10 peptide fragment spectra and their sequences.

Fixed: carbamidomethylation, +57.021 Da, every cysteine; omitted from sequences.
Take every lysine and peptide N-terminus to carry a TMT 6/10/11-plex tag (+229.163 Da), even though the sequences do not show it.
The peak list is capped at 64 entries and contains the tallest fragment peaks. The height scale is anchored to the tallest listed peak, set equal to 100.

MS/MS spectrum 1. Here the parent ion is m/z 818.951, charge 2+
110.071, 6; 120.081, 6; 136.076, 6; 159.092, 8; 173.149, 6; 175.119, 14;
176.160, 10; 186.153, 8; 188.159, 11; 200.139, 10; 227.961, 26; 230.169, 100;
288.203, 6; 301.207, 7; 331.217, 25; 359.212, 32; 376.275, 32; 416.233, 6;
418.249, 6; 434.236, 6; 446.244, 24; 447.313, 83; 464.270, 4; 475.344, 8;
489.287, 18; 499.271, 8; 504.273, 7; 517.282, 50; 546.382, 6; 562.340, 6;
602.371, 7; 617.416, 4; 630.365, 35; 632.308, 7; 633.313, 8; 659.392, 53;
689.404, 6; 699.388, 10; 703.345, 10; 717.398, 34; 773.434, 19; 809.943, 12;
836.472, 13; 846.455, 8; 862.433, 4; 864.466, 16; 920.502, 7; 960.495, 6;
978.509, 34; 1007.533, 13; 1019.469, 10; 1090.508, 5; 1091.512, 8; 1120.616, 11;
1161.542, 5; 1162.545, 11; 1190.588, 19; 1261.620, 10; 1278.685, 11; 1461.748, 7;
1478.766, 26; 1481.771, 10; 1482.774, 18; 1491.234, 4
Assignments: 376.28 y1, 447.31 y2, 562.34 y3, 659.39 y4, 773.43 y5, 920.50 y6, 1007.53 y7, 504.27 y7 2+, 1120.62 y8, 1278.69 y10, 359.21 b1, 446.24 b2, 517.28 b3, 630.37 b4, 717.40 b5, 864.47 b6, 978.51 b7, 1190.59 b9, 1261.62 b10, 499.27 b3-H2O, 699.39 b5-H2O, 846.46 b6-H2O, 960.50 b7-H2O, 331.22 a1, 418.25 a2, 489.29 a3, 602.37 a4, 689.40 a5, 836.47 a6, 809.94 precursor-H2O 2+, 120.08 imm F, 230.17 cleaved tag
Candidates, best first: {"ESALSFNPDAK": "firm, 99%"}

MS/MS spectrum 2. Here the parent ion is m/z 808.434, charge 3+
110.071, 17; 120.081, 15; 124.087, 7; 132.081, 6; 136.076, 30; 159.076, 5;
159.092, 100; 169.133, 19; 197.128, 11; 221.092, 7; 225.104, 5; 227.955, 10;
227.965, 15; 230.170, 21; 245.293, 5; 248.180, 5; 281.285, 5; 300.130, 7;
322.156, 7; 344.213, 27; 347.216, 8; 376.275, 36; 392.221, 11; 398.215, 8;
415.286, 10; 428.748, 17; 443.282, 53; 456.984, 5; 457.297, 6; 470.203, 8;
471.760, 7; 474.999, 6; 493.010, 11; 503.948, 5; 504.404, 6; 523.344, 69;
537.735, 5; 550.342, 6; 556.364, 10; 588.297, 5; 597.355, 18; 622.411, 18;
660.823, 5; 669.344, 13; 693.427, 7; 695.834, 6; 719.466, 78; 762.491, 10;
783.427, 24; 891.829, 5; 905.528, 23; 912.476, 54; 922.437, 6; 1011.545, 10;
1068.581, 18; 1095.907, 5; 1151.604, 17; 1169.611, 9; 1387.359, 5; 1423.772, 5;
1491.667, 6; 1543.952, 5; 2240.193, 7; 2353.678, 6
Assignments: 376.28 y1, 523.34 y2, 622.41 y3, 719.47 y4, 905.53 y6, 344.21 b1, 443.28 b2, 597.36 b4, 783.43 b5, 912.48 b6, 1011.55 b7, 1169.61 b9, 1151.60 b9-H2O, 415.29 a2, 159.08 int(GT), 169.13 int(VP-CO), 197.13 int(VP), 221.09 int(YG), 470.20 int(PGWE), 120.08 imm F, 136.08 imm Y, 159.09 imm W, 230.17 cleaved tag
Candidates, best first: {"NVPGWEVGTWYGEPVFK": "firm, 99%"}

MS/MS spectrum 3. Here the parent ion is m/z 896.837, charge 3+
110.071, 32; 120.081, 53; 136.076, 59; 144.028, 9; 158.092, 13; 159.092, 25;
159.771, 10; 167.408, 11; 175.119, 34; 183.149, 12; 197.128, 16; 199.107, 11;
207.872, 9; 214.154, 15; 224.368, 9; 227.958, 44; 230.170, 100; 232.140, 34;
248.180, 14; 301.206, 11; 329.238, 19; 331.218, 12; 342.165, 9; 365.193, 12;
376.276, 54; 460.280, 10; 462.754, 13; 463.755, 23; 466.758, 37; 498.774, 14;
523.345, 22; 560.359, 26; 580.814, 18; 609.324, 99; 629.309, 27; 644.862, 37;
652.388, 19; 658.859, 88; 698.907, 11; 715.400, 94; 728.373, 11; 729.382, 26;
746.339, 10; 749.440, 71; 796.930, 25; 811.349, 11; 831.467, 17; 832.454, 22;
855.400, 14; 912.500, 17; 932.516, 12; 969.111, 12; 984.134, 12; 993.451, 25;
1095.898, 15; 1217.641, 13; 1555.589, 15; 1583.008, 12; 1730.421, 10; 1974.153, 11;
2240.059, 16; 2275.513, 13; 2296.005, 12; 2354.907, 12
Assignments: 376.28 y1, 523.35 y2, 652.39 y3, 749.44 y4, 912.50 y5, 932.52 b4, 466.76 b4 2+, 580.81 b6 2+, 1217.64 b7, 609.32 b7 2+, 658.86 b8 2+, 715.40 b9 2+, 796.93 b10 2+, 832.45 b11 2+, 120.08 imm F, 136.08 imm Y, 230.17 cleaved tag
Candidates, best first: {"DKDDVEGVLYALYPEFK": "good, 90%"}

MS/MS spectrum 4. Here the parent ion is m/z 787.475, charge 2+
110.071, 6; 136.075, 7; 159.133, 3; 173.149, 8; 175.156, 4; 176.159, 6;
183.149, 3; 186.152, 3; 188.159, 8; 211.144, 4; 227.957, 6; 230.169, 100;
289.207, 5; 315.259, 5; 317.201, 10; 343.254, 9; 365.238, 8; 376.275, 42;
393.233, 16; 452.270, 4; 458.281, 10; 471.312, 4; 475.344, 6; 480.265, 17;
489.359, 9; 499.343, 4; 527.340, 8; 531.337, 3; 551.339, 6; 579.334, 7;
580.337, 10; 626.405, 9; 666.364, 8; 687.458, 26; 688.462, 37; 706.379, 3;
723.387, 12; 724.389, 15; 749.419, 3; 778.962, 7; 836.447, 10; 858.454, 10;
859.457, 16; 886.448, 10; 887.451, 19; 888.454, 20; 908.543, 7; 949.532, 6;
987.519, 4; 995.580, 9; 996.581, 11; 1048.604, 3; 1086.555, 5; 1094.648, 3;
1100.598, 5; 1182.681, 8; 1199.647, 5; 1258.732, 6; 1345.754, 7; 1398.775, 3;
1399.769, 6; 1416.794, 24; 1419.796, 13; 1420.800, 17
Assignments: 376.28 y1, 475.34 y2, 343.25 b1, 458.28 b2, 887.45 b5, 315.26 a1, 778.96 precursor-NH3 2+, 110.07 imm H, 136.08 imm Y, 230.17 cleaved tag, 888.45 b5 13C
Candidates, best first: {"IDHYEVLVK": "good, 95%"}

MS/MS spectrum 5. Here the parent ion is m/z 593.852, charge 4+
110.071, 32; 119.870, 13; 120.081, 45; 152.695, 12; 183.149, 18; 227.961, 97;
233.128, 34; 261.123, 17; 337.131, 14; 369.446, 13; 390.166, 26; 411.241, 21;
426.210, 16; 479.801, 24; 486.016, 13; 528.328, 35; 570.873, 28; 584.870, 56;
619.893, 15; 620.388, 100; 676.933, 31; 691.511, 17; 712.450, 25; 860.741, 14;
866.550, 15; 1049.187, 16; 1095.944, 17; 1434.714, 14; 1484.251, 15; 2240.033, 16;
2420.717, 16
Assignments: 479.80 b4 2+, 528.33 b5 2+, 584.87 b6 2+, 620.39 b7 2+, 676.93 b8 2+, 712.45 b9 2+, 390.17 int(PYE), 120.08 imm F
Candidates, best first: {"KLEEPIALAPIPYEFIA": "good, 90%"}

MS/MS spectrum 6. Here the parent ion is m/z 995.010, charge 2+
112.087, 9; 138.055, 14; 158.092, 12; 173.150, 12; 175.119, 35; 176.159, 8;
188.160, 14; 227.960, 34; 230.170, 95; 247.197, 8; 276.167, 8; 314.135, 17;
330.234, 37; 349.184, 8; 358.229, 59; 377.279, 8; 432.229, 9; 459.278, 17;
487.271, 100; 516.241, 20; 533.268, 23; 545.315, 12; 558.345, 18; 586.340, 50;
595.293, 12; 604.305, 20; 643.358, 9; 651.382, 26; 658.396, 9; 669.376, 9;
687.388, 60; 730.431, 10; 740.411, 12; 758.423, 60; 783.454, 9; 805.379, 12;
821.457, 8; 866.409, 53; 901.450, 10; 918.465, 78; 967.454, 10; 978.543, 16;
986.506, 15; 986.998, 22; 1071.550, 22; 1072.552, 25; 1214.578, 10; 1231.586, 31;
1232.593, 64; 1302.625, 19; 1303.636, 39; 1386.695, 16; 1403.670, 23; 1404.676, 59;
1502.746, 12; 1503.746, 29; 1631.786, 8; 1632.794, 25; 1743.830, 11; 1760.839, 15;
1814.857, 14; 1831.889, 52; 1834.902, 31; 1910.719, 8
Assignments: 175.12 y1, 349.18 y3, 533.27 y5, 604.31 y6, 805.38 y8, 918.47 y9, 1231.59 y12, 1302.63 y13, 1403.67 y14, 1502.75 y15, 1631.79 y16, 358.23 b1, 487.27 b2, 586.34 b3, 687.39 b4, 758.42 b5, 1071.55 b8, 158.09 y1-NH3, 516.24 y5-NH3, 669.38 b4-H2O, 740.41 b5-H2O, 330.23 a1, 459.28 a2, 558.35 a3, 730.43 a5, 314.14 int(PTD), 112.09 imm R-NH3, 230.17 cleaved tag, 1072.55 b8 13C
Candidates, best first: {"QEVTAPTDLSNAPSSSR": "firm, 99%"}

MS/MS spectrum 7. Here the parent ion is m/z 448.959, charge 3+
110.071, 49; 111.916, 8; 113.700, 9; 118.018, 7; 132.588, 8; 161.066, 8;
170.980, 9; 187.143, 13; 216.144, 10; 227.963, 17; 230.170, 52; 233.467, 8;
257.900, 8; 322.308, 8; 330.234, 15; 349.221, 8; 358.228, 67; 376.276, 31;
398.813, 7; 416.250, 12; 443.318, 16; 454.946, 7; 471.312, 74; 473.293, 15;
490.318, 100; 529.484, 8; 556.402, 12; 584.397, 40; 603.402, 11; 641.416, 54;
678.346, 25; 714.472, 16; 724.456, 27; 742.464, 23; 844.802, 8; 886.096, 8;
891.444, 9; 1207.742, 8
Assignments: 376.28 y1, 490.32 y2, 603.40 y3, 358.23 b1, 471.31 b2, 584.40 b3, 641.42 b4, 742.46 b5, 473.29 y2-NH3, 724.46 b5-H2O, 330.23 a1, 443.32 a2, 556.40 a3, 714.47 a5, 230.17 cleaved tag
Candidates, best first: {"QLLGTINK": "firm, 99%"}

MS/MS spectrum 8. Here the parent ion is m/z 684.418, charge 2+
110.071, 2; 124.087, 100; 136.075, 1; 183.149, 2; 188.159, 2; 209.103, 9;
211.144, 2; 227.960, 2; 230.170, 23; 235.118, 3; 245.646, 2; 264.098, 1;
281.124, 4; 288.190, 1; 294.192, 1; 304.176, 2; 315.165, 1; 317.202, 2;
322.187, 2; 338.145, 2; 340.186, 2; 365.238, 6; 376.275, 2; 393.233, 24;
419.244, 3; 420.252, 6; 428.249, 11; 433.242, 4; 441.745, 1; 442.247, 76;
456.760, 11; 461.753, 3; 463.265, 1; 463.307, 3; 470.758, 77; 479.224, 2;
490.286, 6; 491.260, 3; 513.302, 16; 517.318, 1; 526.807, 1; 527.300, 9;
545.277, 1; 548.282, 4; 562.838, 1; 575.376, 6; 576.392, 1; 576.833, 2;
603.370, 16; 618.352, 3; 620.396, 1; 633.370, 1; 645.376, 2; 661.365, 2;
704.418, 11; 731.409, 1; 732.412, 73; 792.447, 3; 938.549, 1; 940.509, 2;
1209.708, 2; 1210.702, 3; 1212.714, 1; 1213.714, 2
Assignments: 376.28 y1, 463.31 y2, 576.39 y3, 938.55 y6, 317.20 b1, 517.32 b3, 645.38 b4, 792.45 b5, 230.17 cleaved tag
Candidates, best first: {"SLSQFLSK": "good, 90%"}

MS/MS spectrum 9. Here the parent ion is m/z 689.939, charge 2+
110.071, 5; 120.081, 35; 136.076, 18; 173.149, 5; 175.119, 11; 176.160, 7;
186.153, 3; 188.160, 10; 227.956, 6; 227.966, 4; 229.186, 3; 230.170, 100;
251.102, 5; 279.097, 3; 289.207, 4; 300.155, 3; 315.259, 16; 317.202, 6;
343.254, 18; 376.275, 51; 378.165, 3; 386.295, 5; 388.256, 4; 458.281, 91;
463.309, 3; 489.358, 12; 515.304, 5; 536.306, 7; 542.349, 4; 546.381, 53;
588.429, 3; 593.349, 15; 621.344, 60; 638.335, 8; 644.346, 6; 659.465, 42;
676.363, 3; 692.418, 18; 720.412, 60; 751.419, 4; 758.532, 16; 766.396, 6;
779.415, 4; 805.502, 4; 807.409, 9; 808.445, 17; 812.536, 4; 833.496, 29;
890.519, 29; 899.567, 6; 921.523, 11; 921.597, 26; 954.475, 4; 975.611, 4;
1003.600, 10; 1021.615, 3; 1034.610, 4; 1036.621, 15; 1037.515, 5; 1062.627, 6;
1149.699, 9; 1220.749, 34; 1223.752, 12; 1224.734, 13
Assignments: 376.28 y1, 489.36 y2, 546.38 y3, 659.47 y4, 758.53 y5, 921.60 y6, 1036.62 y7, 343.25 b1, 458.28 b2, 621.34 b3, 720.41 b4, 833.50 b5, 890.52 b6, 1003.60 b7, 315.26 a1, 593.35 a3, 692.42 a4, 805.50 a5, 975.61 a7, 251.10 int(DY-CO), 279.10 int(DY), 378.17 int(DYV), 136.08 imm Y, 230.17 cleaved tag
Candidates, best first: {"LDYVLGLK": "firm, 99%"}

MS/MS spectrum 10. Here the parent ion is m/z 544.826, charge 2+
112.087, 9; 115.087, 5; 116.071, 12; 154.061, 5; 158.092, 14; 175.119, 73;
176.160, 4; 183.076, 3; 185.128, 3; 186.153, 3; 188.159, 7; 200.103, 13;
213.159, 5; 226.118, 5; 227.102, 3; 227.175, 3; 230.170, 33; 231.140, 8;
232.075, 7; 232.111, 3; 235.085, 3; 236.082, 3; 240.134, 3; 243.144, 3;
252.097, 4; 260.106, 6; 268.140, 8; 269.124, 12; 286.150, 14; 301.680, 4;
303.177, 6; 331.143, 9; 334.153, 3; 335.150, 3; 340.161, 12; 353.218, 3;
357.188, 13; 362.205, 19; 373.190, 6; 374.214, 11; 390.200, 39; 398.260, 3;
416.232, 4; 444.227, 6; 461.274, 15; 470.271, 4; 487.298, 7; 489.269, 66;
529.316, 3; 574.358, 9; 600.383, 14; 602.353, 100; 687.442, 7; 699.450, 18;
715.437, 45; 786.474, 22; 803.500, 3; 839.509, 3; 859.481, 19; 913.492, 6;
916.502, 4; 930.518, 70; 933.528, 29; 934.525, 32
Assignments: 175.12 y1, 303.18 y2, 374.21 y3, 487.30 y4, 600.38 y5, 699.45 y6, 390.20 b1, 489.27 b2, 602.35 b3, 715.44 b4, 786.47 b5, 158.09 y1-NH3, 286.15 y2-NH3, 357.19 y3-NH3, 470.27 y4-NH3, 362.21 a1, 461.27 a2, 574.36 a3, 687.44 a4, 185.13 int(IA), 200.10 int(AQ), 213.16 int(VL), 227.18 int(LI), 112.09 imm R-NH3, 230.17 cleaved tag
Candidates, best first: {"CVLIAQR": "firm, 99%"}

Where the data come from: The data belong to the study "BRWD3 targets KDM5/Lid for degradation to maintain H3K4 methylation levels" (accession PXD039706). Sample species: Drosophila melanogaster. 18-24 h embryos lysed in NP40 buffer; anti-HA magnetic bead IP; methanol/chloroform precipitation, trypsin digestion, TMT10plex labelling, pooled; MudPIT (C18/SCX) nanoLC-MS/MS with data-dependent HCD on Orbitrap. Recorded for this sample: material: embryos; time: 18-24 h after egg laying; extract: anti-HA immunoprecipitation; mixed conditions: BRWD3-HA IP and Oregon-R control IP, 3 replicates each. For digestion, trypsin was used. Setup: Orbitrap Fusion, HCD.